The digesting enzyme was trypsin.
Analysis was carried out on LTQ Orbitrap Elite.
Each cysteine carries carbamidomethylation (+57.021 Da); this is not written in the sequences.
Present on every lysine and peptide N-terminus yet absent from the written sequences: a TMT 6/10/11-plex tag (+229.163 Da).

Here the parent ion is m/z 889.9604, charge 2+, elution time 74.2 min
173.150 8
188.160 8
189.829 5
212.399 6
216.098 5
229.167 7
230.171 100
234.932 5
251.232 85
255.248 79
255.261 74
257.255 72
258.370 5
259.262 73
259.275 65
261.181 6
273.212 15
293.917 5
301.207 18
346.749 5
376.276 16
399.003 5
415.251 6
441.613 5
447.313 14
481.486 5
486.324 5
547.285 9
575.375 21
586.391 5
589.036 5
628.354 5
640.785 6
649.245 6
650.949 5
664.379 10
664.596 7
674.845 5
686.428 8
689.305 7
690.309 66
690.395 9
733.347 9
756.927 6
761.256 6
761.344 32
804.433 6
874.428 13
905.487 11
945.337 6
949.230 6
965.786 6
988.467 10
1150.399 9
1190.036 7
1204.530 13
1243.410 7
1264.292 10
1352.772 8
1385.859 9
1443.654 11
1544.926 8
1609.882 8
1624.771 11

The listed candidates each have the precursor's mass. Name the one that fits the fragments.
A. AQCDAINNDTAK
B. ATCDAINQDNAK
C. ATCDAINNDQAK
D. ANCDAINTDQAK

D - ANCDAINTDQAK.

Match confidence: 99%
Ion assignments: 230.171 [intact tag]; 690.309 [b4]; 761.344 [b5]; 575.375 [y3]; 301.207 [b1]; 376.276 [y1]; 273.212 [a1]; 447.313 [y2]; 874.428 [b6]; 1204.530 [b9]; 905.487 [y6]; 988.467 [b7]; 547.285 [a3]; 690.395 [y4]; 733.347 [a5]; 415.251 [b2]